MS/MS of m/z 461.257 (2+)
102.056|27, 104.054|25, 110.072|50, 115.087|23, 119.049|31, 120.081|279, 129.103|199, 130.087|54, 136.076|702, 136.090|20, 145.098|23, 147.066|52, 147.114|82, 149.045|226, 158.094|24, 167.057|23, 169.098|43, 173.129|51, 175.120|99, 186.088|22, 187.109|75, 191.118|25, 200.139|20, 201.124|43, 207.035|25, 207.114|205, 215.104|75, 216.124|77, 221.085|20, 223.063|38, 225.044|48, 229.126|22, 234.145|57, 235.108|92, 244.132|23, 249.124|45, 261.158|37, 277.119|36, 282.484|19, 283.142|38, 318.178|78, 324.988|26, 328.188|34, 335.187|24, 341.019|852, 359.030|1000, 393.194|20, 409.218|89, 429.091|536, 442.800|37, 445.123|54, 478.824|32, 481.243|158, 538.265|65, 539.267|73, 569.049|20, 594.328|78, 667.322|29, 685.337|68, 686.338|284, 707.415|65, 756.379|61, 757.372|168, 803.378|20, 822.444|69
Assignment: VN[+0.9840]LLYGNK (very high, 98%)
Calculated mass: 920.4967 Da
Matched intensity: 25%
Backbone bonds with an ion: 7 of 7
Protein's organism: Saccharomyces cerevisiae
Precursor neutral mass: 920.499 Da
Residues whose order the peaks leave open: none
Assignments:
147.114 → y1+
261.158 → y2+
318.178 → y3+
481.243 → y4+
594.328 → y5+
707.415 → y6+
822.444 → y7+
215.104 → b2+
328.188 → b3+
129.103 → y1-H2O+
130.087 → y1-NH3+
244.132 → y2-NH3+
187.109 → a2+
136.076 → Y immonium

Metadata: Taxon: Saccharomyces cerevisiae. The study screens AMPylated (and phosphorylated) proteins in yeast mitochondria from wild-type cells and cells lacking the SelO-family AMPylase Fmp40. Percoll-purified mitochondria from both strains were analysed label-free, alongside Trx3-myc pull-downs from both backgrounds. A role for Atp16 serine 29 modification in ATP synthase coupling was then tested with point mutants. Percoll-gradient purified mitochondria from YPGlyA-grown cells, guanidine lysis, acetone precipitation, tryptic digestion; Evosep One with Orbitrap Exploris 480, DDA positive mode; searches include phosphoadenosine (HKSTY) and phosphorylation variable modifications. Protease used: trypsin. MS/MS fragmentation: HCD.